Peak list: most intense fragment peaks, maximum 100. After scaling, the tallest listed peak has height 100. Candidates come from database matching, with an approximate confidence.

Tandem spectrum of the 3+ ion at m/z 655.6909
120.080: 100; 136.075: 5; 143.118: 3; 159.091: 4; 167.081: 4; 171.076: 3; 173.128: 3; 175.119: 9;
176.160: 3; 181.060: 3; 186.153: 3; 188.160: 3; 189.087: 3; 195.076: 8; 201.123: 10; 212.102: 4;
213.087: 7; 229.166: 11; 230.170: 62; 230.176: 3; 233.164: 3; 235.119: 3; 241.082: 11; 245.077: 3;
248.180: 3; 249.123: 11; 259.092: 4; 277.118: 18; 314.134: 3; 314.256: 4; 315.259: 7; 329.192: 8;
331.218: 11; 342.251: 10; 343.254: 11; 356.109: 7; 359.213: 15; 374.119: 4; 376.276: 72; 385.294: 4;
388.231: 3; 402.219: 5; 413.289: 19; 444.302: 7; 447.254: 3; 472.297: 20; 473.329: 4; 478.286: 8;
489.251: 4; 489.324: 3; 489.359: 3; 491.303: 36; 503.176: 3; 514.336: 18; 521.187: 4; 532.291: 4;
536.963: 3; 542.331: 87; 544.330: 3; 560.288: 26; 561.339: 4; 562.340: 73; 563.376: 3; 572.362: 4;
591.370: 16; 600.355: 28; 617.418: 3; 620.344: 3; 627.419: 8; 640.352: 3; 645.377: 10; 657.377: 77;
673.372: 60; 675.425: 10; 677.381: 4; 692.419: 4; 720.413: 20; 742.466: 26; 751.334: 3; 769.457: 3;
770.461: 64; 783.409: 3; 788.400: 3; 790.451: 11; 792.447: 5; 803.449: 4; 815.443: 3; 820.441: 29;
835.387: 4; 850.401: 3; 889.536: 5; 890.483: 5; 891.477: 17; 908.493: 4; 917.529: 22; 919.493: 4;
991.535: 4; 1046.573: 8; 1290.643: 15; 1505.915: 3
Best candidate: (+229.16)-EIQGLFEEDIADK(+229.16), probability 0.99
Formula: C82[13C]8H143N17[15N]2O29
Theoretical neutral mass: 1964.0508 Da
Backbone bonds with an ion: 12 of 12
Protein: Microtubule-associated protein 2 (Map2, P15146)
Precursor neutral mass: 1964.051 Da
Order not fixed by the main ion series: none
Labelled peaks: immonium F 120.08; tag ion 230.17; internal EE-H2O 241.08; internal ED 245.08; internal FE-CO 249.12; internal EE 259.09; internal FE 277.12; a1+ 331.22; internal EED-H2O 356.11; b1+ 359.21; internal EED 374.12; y1+ 376.28; a2+ 444.30; b2+ 472.30; y2+ 491.30; internal FEED 521.19; y3-H2O+ 544.33; y3+ 562.34; a3+ 572.36; b3+ 600.36; b4-NH3+ 640.35; b4+ 657.38; y4+ 675.43; a5+ 742.47; b5+ 770.46; y5+ 790.45; a6+ 889.54; b6+ 917.53; y6+ 919.49; b7+ 1046.57; b9+ 1290.64

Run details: The analysed material came from Rattus norvegicus. The sample: material: whole brain. Enzyme used for proteolysis: trypsin. Spectra were acquired by HCD fragmentation; the instrument was Orbitrap Fusion.